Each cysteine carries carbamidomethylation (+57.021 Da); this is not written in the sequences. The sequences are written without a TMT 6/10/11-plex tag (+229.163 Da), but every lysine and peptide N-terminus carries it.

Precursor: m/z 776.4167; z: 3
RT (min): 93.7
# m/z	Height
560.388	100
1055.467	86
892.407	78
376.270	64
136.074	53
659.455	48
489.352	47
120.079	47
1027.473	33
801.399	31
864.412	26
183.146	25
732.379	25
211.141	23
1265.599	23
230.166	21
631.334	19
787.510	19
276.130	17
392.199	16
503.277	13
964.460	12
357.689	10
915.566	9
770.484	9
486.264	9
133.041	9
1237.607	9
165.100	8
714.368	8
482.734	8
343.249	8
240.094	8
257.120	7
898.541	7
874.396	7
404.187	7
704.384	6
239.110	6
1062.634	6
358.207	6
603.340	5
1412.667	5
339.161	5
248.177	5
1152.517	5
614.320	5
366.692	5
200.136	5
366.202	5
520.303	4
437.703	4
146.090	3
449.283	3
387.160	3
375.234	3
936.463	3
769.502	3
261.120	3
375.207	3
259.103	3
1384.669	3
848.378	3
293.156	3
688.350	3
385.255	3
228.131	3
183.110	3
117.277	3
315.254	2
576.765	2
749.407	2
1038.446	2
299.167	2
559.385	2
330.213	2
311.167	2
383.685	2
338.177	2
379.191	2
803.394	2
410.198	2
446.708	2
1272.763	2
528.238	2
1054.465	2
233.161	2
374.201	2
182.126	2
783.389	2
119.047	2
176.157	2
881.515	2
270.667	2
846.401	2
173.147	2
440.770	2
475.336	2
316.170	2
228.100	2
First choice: LCQTCYPLFQQVAIK (99%)
Mass error: -12.9 ppm | Matched intensity: 81% | Backbone bonds with an ion: 14 of 14 | Protein match: Osteopetrosis-associated transmembrane protein 1 (Ostm1, Q8BGT0) | Residues: 115-129 | Species: Mus musculus | Order not shown by the fragments: none
Interpreted peaks:
- immonium F, 120.079
- immonium C(cam), 133.041
- immonium Y, 136.074
- internal PL-CO, 183.146
- internal QV-CO, 200.136
- internal PL, 211.141
- internal QV, 228.131
- intact tag, 230.166
- internal QQ, 257.120
- internal YP, 261.120
- internal FQ, 276.130
- internal QVA, 299.167
- a1+, 315.254
- b1+, 343.249
- internal PLF, 358.207
- internal YPL, 374.201
- y1+, 376.270
- internal FQQ, 404.187
- internal PLFQ, 486.264
- y2+, 489.352
- b2+, 503.277
- y3+, 560.388
- a3+, 603.340
- internal PLFQQ, 614.320
- b3+, 631.334
- y4+, 659.455
- a4+, 704.384
- b4-H2O+, 714.368
- b4+, 732.379
- y5-NH3+, 770.484
- y5+, 787.510
- a5+, 864.412
- b5-H2O+, 874.396
- b5+, 892.407
- y6-NH3+, 898.541
- y6+, 915.566
- a6+, 1027.473
- b6-NH3+, 1038.446
- b6+, 1055.467
- y7+, 1062.634
- b7+, 1152.517
- a8+, 1237.607
- b8+, 1265.599
- y9+, 1272.763
- a9+, 1384.669
- b9+, 1412.667

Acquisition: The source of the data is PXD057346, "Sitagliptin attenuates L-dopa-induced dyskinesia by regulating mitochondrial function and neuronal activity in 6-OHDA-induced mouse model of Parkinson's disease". organism=Mus musculus. Sample details: run type: fraction series; material: striatum; mixed conditions: vehicle + L-dopa and sitagliptin + L-dopa; fraction: fraction 03. The sample was digested using trypsin. For these measurements the instrument was Orbitrap Exploris 240 and fragmentation was done by HCD.